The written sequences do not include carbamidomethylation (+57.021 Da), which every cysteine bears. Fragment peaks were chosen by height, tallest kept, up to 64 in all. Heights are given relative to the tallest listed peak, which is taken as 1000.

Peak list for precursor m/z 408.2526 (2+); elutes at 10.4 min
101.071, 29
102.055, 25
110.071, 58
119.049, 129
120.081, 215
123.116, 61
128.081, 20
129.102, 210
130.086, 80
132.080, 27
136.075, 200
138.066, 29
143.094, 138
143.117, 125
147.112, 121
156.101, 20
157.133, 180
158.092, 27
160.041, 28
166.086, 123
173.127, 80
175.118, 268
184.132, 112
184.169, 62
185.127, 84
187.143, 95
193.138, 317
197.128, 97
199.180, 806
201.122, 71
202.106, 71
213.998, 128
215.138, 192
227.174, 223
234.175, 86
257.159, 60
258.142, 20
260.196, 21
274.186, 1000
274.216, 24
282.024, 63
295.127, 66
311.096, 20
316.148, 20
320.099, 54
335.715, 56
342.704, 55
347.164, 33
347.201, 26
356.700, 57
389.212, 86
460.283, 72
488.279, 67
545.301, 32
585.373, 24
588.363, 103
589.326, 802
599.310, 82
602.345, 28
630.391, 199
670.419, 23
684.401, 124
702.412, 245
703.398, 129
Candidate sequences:
1. ILTVDVR	98%
Mods: none | Monoisotopic mass: 814.4913 Da | Precursor mass error: -0.7 ppm | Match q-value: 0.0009 | Taxon: Dictyostelium discoideum | Precursor neutral mass: 814.491 Da | Order taken from the database: none
Annotated peaks: [(274.186, "y2"), (199.180, "a2"), (589.326, "y5"), (175.118, "y1"), (702.412, "y6"), (227.174, "b2"), (215.138, "int(LT)"), (684.401, "y6-18"), (197.128, "int(LT-18)"), (187.143, "int(LT-28)"), (389.212, "y3"), (173.127, "int(TV-28)"), (201.122, "int(TV)"), (488.279, "y4"), (257.159, "y2-17"), (342.704, "y6-18^2"), (158.092, "y1-17"), (316.148, "int(TVD)")]

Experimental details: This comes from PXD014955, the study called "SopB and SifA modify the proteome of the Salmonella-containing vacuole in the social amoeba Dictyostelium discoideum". Species in the dataset: Dictyostelium discoideum and Salmonella enterica subsp. enterica serovar Typhimurium str. 14028S. Experimental condition: fraction: gel slice 2. enzyme=trypsin. How were the spectra acquired? On Q Exactive, using HCD.